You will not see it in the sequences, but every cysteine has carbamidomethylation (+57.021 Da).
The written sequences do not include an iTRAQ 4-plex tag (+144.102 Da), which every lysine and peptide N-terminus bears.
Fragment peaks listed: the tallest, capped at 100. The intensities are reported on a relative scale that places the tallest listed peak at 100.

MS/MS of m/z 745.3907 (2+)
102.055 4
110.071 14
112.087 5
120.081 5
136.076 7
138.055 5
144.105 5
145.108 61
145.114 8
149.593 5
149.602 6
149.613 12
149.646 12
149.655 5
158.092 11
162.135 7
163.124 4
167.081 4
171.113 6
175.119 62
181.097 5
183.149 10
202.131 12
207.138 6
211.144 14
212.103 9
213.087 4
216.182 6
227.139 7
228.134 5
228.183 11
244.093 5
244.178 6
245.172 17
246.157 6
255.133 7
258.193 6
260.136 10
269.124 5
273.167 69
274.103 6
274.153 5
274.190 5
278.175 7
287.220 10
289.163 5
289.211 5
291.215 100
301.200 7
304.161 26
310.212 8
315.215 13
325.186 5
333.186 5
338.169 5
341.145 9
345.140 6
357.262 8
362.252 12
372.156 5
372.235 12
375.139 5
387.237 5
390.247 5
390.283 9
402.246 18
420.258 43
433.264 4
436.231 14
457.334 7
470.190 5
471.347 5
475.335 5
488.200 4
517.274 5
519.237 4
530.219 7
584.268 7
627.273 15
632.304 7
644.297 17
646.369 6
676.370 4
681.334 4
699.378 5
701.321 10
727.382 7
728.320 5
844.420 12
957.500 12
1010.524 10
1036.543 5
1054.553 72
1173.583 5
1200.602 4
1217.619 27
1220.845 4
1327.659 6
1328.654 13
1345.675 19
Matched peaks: y1 +R at 175.119, y2 +E at 304.161, y5 +PNE at 644.297, y7 +VT at 844.420, y8 +L at 957.500, y9 +P at 1054.553, y10 +Y at 1217.619, b1 +Q at 273.167, b2 +Y at 436.231, b4 +PL at 646.369, y1-NH3 at 158.092, y4-NH3 at 530.219, y5-NH3 at 627.273, y6-NH3 at 728.320, y9-H2O at 1036.543, y10-NH3 at 1200.602, a1 at 245.172, int(PLV) at 310.212, int(PNE) at 341.145, int(PNEE) at 470.190, imm E at 102.055, imm R-NH3 at 112.087, imm Y at 136.076, whole tag at 145.108
Hits:
1) QYPLVTPNEER: near certain
Mass error: -1.7 ppm
Backbone bonds with an ion: 7 of 10
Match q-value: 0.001
Protein: Coatomer subunit beta' (Copb2, O55029)
Taxon: Mus musculus
Neutral mass: 1488.767 Da
Stretches of unproven order: V5-T6, P7-E9

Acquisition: Species: Mus musculus. Experimental condition: material: sperm; itraq mix: Cmtm4 knockout and wild type. enzyme=trypsin. Spectra were acquired on Q Exactive.